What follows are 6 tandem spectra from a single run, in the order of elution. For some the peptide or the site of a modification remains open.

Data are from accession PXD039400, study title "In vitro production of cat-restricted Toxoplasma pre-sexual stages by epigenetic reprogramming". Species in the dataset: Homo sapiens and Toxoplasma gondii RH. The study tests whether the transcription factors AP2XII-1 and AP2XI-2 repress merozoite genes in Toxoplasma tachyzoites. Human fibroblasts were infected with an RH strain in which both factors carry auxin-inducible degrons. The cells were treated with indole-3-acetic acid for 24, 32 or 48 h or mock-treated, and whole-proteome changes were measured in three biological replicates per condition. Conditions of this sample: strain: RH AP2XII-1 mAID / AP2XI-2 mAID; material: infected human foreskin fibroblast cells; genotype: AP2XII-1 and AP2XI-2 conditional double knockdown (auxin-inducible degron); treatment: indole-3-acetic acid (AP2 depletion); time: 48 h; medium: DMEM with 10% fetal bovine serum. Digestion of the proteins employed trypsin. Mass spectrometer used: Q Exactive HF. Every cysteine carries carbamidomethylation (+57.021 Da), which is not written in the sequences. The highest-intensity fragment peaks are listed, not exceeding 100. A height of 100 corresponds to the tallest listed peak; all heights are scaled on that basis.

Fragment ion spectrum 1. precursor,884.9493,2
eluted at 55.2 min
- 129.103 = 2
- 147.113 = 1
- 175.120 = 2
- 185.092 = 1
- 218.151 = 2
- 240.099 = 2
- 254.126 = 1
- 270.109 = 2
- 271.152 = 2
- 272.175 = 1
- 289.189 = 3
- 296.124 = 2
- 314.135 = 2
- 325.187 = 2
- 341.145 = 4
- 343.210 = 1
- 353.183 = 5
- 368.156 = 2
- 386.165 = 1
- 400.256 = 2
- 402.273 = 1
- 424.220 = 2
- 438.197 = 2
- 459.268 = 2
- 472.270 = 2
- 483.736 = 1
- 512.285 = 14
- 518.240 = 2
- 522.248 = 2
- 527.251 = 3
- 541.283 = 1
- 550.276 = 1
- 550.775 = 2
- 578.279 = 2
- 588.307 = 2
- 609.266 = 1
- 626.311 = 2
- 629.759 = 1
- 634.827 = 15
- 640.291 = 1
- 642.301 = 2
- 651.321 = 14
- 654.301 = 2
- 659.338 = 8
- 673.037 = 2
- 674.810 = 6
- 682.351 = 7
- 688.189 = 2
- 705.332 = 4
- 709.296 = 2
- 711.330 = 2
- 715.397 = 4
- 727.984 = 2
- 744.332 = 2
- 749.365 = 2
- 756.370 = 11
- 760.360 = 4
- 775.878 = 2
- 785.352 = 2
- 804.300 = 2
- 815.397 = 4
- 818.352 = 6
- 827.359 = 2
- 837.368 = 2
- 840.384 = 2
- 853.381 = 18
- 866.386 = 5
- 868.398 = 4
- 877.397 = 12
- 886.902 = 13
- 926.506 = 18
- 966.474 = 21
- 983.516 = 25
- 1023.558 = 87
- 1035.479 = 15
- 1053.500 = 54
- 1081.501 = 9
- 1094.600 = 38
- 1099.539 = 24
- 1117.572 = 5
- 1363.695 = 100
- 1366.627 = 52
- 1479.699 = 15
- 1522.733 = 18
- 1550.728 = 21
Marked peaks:
m/z 147.11: y1 +K
m/z 218.15: y2 +A
m/z 289.19: y3 +A
m/z 402.27: y4 +I
m/z 715.40: y7 +PSE
m/z 1117.57: y11
m/z 271.15: b2 +NR
m/z 651.32: b6
m/z 853.38: b8 +SD
m/z 966.47: b9 +L
m/z 483.74: b9^2
m/z 1053.50: b10 +S
m/z 527.25: b10^2
m/z 1366.63: b13 +PSE
m/z 1479.70: b14 +I
m/z 1550.73: b15 +A
m/z 775.88: b15^2
m/z 129.10: y1-H2O
m/z 550.78: y11-NH3^2
m/z 254.13: b2-NH3
m/z 1035.48: b10-H2O
m/z 518.24: b10-H2O^2
m/z 674.81: b13-H2O^2
m/z 296.12: internal PSE-H2O
m/z 314.14: internal PSE
Interpretation: NRPPADSDLSPSEIAAK at M+1 [0.99]
Calculated monoisotopic mass: 1766.8799 Da | Protein match: Rhoptry kinase family protein ROP19A (TGVEG_242240, V4Z6M1) | Position in protein: 49-65 | Measured neutral mass: 1767.884 Da (M+1 peak)

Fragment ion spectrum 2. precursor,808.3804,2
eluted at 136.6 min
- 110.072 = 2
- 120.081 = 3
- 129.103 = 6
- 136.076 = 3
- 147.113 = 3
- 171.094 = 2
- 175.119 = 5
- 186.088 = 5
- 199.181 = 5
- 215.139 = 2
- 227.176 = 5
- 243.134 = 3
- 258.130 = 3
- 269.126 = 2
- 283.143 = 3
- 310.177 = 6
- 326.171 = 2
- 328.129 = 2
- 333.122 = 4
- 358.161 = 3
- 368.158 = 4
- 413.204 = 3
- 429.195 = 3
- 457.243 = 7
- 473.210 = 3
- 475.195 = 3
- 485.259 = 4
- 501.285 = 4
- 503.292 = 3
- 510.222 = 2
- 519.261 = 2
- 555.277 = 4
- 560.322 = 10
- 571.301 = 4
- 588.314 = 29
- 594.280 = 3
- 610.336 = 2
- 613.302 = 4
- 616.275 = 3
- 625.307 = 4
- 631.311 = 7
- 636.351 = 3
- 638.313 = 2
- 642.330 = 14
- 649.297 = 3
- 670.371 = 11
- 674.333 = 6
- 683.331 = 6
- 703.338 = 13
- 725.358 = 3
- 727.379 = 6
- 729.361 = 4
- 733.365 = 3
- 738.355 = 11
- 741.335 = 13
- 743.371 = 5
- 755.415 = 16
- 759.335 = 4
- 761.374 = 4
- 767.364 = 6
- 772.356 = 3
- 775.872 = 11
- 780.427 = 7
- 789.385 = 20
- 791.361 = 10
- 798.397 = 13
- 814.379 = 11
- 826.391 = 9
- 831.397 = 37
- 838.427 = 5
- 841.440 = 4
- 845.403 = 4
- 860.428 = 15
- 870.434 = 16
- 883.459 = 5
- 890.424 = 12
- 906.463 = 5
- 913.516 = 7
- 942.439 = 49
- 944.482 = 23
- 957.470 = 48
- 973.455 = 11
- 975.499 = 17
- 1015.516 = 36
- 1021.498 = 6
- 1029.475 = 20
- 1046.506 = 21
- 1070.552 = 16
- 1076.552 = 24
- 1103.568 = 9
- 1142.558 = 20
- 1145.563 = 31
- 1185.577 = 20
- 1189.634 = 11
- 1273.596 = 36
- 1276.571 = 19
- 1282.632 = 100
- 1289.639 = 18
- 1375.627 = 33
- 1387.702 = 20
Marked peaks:
m/z 147.11: y1 +K
m/z 310.18: y2 +Y
m/z 457.24: y3 +F
m/z 642.33: y5 +NA
m/z 755.42: y6 +L
m/z 870.43: y7 +D
m/z 957.47: y8 +S
m/z 1070.55: y9 +I
m/z 1185.58: y10 +D
m/z 1282.63: y11 +P
m/z 772.36: y13^2 +NM[Oxidation]
m/z 186.09: b2 +AN
m/z 333.12: b3 +M[Oxidation]
m/z 129.10: y1-H2O
m/z 625.31: y5-NH3
m/z 269.13: b3-CH4SO
m/z 326.17: internal PDI
m/z 413.20: internal PDIS
m/z 473.21: internal M[Oxidation]PDI
m/z 120.08: imm. F
m/z 136.08: imm. Y
Interpretation: ANM[Oxidation]PDISDLNAFYK at M+1 [0.99]
Calculated monoisotopic mass: 1613.7396 Da | Measured neutral mass: 1614.746 Da (M+1 peak)

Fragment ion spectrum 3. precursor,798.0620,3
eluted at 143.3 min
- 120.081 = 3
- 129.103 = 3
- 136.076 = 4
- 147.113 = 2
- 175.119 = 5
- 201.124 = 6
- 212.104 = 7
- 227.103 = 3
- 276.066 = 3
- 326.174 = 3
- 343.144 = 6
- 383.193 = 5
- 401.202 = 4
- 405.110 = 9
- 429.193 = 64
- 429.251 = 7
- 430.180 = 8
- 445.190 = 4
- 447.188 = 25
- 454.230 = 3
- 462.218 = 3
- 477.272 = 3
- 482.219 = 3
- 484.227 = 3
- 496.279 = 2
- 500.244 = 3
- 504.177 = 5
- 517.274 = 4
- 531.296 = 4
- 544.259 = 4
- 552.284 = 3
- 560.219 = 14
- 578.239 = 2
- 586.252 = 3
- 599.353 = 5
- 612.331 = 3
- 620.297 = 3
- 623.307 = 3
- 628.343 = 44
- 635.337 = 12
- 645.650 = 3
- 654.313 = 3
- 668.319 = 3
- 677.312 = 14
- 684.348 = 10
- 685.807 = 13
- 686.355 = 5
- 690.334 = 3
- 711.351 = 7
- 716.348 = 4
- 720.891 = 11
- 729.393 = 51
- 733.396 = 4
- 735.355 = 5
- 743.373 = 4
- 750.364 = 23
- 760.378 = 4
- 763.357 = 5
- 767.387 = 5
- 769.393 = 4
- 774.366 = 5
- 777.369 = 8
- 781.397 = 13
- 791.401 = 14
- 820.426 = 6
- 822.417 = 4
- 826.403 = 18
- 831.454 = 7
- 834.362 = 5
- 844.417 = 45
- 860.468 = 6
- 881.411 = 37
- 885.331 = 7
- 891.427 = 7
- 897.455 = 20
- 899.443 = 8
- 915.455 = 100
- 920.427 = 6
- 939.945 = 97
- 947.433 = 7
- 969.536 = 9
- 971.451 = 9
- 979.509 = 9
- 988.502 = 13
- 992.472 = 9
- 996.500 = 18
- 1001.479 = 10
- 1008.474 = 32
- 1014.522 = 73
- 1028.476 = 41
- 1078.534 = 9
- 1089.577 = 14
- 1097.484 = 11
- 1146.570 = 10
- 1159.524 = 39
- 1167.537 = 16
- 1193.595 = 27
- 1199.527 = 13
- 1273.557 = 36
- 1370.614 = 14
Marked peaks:
m/z 175.12: y1 +R
m/z 822.42: y7
m/z 1008.47: y9 +GE
m/z 1193.60: y11 +GK
m/z 690.33: y13^2 +AD
m/z 777.37: y15^2 +SS
m/z 891.43: y17^2 +EV
m/z 939.95: y18^2 +P
m/z 996.50: y19^2 +L
m/z 401.20: b4
m/z 383.19: b4-H2O
m/z 496.28: b5-H2O
m/z 684.35: b14-NH3^2
Interpretation: GEITLPEVSSADGKGEAW[Dioxidation]LTGSR [0.35] / something unlisted [0.65]
Measured neutral mass: 2391.164 Da

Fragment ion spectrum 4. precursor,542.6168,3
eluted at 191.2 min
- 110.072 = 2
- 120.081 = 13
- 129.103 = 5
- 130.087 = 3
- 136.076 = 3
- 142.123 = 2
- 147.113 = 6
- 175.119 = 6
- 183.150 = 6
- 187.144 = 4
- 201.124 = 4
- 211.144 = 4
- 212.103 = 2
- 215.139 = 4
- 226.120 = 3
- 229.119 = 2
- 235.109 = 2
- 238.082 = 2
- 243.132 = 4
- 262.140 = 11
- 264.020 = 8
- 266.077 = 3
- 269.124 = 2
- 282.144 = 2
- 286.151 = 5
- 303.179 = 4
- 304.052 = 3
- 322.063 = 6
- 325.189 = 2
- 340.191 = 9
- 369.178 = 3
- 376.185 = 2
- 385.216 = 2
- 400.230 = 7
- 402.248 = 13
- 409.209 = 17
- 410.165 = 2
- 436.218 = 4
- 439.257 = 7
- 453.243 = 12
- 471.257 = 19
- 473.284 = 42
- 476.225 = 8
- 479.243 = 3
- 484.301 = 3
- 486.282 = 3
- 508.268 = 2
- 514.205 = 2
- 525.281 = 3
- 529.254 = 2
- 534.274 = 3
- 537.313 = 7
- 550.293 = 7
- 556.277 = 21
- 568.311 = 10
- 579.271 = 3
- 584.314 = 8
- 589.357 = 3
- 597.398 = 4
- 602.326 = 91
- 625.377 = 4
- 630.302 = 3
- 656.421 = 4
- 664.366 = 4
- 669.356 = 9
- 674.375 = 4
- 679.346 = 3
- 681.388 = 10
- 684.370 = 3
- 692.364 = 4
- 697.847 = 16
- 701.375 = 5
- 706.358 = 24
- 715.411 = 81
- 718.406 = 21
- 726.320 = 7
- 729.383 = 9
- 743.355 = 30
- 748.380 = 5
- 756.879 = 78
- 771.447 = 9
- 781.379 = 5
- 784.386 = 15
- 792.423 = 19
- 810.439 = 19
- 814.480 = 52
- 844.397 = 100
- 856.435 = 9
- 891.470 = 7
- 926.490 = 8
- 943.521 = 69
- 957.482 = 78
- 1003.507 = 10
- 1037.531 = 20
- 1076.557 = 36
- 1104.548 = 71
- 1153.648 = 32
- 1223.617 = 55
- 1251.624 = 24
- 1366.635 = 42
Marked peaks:
m/z 147.11: y1 +K
m/z 262.14: y2 +D
m/z 409.21: y3 +F
m/z 556.28: y4 +F
m/z 669.36: y5 +I
m/z 784.39: y6 +D
m/z 1037.53: y9 +PGV
m/z 706.36: y11^2 +W[Dioxidation]R
m/z 756.88: y12^2 +T
m/z 215.14: b2 +IT
m/z 957.48: b8
m/z 479.24: b8^2
m/z 129.10: y1-H2O
m/z 130.09: y1-NH3
m/z 697.85: y11-NH3^2
m/z 286.15: b4-H2O^2
m/z 187.14: a2
m/z 369.18: internal PGVD
m/z 376.19: internal DIF
m/z 476.23: internal TW[Dioxidation]R
m/z 529.25: internal W[Dioxidation]RPG
m/z 120.08: imm. F
Interpretation: ITW[Dioxidation]RPGVDIFFDK [0.85] / something unlisted [0.15]
Calculated monoisotopic mass: 1624.8249 Da | Error: +2.2 ppm | Protein match: Heat shock protein (BN1205_022700, A0A125YY58) | Position in protein: 59-71 | Measured neutral mass: 1624.829 Da

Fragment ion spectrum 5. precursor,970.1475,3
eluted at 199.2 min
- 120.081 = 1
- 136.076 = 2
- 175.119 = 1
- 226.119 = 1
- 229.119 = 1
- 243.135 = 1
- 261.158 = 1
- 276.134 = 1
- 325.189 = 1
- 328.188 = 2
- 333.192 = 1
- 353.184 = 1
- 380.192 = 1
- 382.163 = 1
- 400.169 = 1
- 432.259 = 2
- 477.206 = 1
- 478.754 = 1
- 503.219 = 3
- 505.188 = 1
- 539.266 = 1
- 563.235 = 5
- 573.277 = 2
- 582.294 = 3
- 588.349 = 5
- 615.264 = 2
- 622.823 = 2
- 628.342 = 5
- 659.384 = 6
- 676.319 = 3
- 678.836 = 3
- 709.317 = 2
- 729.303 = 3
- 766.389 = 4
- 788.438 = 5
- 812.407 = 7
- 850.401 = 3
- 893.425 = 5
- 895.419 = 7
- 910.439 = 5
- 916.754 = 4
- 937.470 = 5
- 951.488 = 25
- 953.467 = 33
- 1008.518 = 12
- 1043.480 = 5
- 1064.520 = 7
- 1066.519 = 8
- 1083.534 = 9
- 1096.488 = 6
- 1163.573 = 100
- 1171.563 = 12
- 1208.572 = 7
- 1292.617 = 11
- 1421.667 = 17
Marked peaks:
m/z 175.12: y1 +R
m/z 333.19: y3 +AS
m/z 432.26: y4 +V
m/z 588.35: y6 +GV
m/z 659.38: y7 +A
m/z 788.44: y8 +E
m/z 951.49: y9 +Y
m/z 1066.52: y10 +D
m/z 1163.57: y11 +P
m/z 582.29: y11^2
m/z 1292.62: y12 +E
m/z 1421.67: y13 +E
m/z 573.28: y11-H2O^2
m/z 353.18: b4-NH3
m/z 628.34: b6-H2O
m/z 766.39: b7-NH3
m/z 1008.52: b9-NH3
m/z 1171.56: b10-NH3
m/z 678.84: b12-NH3^2
m/z 243.14: internal EL
m/z 380.19: internal LHE
m/z 136.08: imm. Y
Interpretation: QAAVYLHELYGQLEEPDYEAGVVASR at M+1 [0.90]
Calculated monoisotopic mass: 2906.4087 Da | Protein match: Non-specific serine/threonine protein kinase (BN1205_015350, B9Q562) | Position in protein: 6978-7003 | Measured neutral mass: 2907.421 Da (M+1 peak)

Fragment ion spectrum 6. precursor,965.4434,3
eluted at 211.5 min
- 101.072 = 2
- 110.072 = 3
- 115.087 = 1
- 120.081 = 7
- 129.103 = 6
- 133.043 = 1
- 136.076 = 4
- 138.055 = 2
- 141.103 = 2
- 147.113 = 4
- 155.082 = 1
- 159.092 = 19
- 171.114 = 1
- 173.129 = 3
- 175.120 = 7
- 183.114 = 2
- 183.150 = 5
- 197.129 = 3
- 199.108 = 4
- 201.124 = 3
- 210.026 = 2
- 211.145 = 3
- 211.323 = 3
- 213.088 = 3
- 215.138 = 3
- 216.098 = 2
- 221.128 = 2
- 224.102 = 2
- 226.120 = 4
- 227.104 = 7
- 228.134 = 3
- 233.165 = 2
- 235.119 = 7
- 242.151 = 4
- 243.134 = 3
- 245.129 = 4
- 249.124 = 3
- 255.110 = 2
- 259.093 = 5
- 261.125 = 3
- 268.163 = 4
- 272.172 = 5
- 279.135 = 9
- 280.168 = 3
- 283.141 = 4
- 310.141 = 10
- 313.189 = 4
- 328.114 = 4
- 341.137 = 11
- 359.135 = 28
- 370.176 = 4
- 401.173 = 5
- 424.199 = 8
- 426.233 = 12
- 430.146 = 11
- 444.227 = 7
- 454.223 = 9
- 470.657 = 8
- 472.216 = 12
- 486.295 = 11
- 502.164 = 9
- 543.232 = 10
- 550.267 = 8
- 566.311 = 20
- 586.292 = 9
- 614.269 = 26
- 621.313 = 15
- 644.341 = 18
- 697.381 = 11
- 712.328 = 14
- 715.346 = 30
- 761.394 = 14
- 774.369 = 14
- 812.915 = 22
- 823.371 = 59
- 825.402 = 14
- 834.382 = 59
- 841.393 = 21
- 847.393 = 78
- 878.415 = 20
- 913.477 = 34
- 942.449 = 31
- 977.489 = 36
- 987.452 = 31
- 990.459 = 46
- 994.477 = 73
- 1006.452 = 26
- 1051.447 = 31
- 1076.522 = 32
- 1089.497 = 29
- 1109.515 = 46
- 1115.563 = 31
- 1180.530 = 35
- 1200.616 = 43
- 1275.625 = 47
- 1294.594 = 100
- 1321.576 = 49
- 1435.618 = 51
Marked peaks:
m/z 147.11: y1 +K
m/z 621.31: y5
m/z 847.39: y7 +PE
m/z 424.20: y7^2
m/z 994.48: y8 +F
m/z 1109.52: y9 +D
m/z 1321.58: y11 +PD
m/z 1435.62: y12 +N
m/z 359.14: b3 +GDW
m/z 472.22: b4 +L
m/z 129.10: y1-H2O
m/z 444.23: a4
m/z 328.11: internal PDD
m/z 502.16: internal PECD
m/z 101.07: imm. Q
m/z 110.07: imm. H
m/z 120.08: imm. F
m/z 133.04: imm. C(cam)
m/z 136.08: imm. Y
m/z 159.09: imm. W
Interpretation: GDWLLEQAPHFYNPDDFPECDAKK at M+2 [0.70] / something unlisted [0.30]
Measured neutral mass: 2893.308 Da (M+2 peak)